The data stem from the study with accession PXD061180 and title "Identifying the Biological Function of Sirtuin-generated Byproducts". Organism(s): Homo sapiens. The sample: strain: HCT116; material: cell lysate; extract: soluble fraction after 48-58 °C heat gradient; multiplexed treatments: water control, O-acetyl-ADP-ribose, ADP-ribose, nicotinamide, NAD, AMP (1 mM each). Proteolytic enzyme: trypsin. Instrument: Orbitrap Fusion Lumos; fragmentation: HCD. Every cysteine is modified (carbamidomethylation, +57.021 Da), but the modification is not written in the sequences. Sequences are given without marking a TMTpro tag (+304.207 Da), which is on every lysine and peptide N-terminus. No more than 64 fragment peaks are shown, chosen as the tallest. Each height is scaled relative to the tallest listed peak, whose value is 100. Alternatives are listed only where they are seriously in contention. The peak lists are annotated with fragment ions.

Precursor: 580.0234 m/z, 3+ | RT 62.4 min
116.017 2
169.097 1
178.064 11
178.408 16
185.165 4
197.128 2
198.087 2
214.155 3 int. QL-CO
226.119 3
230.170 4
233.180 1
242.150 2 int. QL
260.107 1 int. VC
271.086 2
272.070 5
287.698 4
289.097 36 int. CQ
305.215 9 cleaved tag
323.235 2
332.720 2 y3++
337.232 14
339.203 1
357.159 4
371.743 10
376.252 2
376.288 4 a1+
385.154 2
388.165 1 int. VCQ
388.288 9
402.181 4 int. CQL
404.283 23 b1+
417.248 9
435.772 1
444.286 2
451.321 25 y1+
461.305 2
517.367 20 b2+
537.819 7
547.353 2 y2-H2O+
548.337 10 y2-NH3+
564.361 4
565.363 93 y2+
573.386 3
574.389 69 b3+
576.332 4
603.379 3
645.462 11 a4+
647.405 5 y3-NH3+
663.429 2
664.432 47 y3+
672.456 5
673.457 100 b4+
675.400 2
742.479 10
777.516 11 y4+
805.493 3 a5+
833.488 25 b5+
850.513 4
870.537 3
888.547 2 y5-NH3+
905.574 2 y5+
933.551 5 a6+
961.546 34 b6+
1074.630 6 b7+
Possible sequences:
* VIGVCQLVNK (prob. 0.99)
Formula: C65[13C]14H138N16[15N]4O20S
Monoisotopic mass: 1737.0468 Da
Mass error: +0.9 ppm
Share of listed intensity explained: 77%
Backbone bonds with an ion: 9 of 9
From protein: cGMP-specific 3',5'-cyclic phosphodiesterase (PDE5A, O76074)
Organism: Homo sapiens
Measured neutral mass: 1737.048 Da